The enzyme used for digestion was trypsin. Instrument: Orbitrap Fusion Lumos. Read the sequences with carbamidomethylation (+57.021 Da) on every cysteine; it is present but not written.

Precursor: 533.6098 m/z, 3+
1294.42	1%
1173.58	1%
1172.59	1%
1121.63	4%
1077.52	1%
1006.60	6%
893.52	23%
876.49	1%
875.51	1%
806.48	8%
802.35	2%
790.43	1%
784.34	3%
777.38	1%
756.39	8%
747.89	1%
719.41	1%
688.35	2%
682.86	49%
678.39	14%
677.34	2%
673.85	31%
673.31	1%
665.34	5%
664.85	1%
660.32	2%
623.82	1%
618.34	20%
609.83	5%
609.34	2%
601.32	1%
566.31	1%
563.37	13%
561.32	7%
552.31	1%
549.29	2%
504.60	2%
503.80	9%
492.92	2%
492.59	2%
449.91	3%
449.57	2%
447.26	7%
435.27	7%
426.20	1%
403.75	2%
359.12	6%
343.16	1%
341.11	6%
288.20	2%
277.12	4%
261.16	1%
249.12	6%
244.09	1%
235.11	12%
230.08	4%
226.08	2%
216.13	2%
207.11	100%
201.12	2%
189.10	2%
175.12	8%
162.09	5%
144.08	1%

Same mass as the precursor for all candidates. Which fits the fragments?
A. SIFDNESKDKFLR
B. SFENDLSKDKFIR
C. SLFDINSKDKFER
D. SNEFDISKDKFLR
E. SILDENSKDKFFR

Choice B (SFENDLSKDKFIR). Count the b and y ions that match: 11 for A, 17 for B, 4 for C, 14 for D and 3 for E.

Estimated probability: 0.99
Identified fragments: y1 at 175.12, internal-LS at 201.12, a2 at 207.11, internal-SK at 216.13, internal-EN-H2O at 226.08, internal-ND at 230.08, b2 at 235.11, internal-EN at 244.09, internal-FE-CO at 249.12, internal-FI at 261.16, internal-FE at 277.12, y2 at 288.20, internal-END-H2O at 341.11, internal-NDL at 343.16, internal-END at 359.12, y6++ at 403.75, y3 at 435.27, y7++ at 447.26, y8++ at 503.80, y12+++ at 504.60, y9-H2O++ at 552.31, y9++ at 561.32, y4 at 563.37, y10-H2O++ at 609.34, y10-NH3++ at 609.83, y10++ at 618.34, y11-H2O++ at 673.85, y5 at 678.39, y11++ at 682.86, y12-NH3++ at 747.89, y12++ at 756.39, y6 at 806.48, y7-H2O at 875.51, y7-NH3 at 876.49, y7 at 893.52, y8 at 1006.60, y9 at 1121.63